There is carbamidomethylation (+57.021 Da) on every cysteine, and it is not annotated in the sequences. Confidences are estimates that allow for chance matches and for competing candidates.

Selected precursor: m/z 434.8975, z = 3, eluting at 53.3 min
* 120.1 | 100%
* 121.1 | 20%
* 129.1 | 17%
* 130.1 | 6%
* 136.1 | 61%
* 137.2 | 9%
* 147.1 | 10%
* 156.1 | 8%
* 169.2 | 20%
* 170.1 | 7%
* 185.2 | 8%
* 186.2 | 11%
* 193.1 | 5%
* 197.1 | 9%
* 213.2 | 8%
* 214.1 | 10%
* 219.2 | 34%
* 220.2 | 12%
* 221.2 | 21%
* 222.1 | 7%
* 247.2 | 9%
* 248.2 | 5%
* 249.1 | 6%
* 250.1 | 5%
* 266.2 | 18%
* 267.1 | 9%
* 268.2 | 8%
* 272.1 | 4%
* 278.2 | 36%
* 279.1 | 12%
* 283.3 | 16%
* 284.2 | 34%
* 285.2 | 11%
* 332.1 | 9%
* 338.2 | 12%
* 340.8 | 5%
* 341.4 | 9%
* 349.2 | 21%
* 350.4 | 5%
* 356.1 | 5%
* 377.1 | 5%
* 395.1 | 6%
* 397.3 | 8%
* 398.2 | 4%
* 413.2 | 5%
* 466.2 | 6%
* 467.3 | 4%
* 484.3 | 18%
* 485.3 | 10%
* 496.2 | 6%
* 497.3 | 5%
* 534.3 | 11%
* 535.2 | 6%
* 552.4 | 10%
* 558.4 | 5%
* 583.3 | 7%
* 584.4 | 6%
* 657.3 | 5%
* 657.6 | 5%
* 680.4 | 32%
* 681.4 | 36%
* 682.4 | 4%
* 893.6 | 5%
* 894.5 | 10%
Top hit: VFYGGVPVAEHK
Posterior probability: 0.99
Other contenders: none found
PTMs: none | Matched intensity: 43% | Protein: RNA helicase (AB1Y20_005435, A0AB34J456) | Organism: Prymnesium parvum
What each peak is:
| m/z | ion |
|---|---|
| 120.1 | F immonium |
| 129.1 | y1-H2O |
| 136.1 | Y immonium |
| 147.1 | y1 |
| 219.2 | a2 |
| 247.2 | b2 |
| 266.2 | y2-H2O |
| 284.2 | y2 |
| 340.8 | y6(2+) |
| 395.1 | y3-H2O |
| 413.2 | y3 |
| 466.2 | y4-H2O |
| 484.3 | y4 |
| 583.3 | y5 |
| 680.4 | y6 |
| 893.6 | y9 |

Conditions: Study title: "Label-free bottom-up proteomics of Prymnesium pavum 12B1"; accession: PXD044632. Source species: Prymnesium parvum. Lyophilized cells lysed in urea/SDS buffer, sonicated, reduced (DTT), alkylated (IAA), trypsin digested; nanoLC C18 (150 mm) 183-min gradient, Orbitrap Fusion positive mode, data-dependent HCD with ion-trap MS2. The digestion used trypsin. Peptides were fragmented with HCD and the spectra were recorded on Orbitrap Fusion. Low-resolution MS/MS; allow 0.5 m/z on fragment masses.